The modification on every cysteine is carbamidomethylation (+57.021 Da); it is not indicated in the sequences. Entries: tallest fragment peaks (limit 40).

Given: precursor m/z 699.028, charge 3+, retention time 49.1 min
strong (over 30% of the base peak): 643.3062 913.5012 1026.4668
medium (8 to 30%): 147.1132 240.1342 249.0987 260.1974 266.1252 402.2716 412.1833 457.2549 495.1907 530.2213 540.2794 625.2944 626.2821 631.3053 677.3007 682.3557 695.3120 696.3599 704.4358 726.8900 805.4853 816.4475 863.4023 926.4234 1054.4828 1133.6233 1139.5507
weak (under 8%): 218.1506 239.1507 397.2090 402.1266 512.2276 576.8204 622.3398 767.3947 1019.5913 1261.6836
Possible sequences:
1. DNGDKIPADQKPGIEDALAK (0.99)
PTMs: none
Chemical formula: C89H147N25O33
Calculated mass: 2094.0593 Da
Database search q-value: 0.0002
Protein match: Chaperone protein DnaK (dnaK, D8DYF6)
Protein positions: 547-566
Annotation: 147.1132 -> y1, 218.1506 -> y2, 397.2090 -> int IPAD, 402.1266 -> b4, 402.2716 -> y4, 412.1833 -> int PADQ, 457.2549 -> y9 2+, 530.2213 -> b5, 540.2794 -> int PADQK, 576.8204 -> y11-NH3 2+, 625.2944 -> b6-H2O, 626.2821 -> b6-NH3, 643.3062 -> b6, 726.8900 -> y14 2+, 816.4475 -> y8, 913.5012 -> y9, 926.4234 -> b9, 1054.4828 -> b10
Another precursor seems to contribute: HQNDVTPAYIIK/2 at m/z 699.87, with 260.1974 -> y2, 266.1252 -> b2, 695.3120 -> b6, 704.4358 -> y6, 805.4853 -> y7, 863.4023 -> b8, 1026.4668 -> b9, 1133.6233 -> y10, 1139.5507 -> b10, 1261.6836 -> y11

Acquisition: Organism of origin: Segatella baroniae B14. Sample details: strain: B14; material: cells; medium: M2-B. Protease used: trypsin. The instrument in this experiment was Q Exactive HF; ions were fragmented by HCD.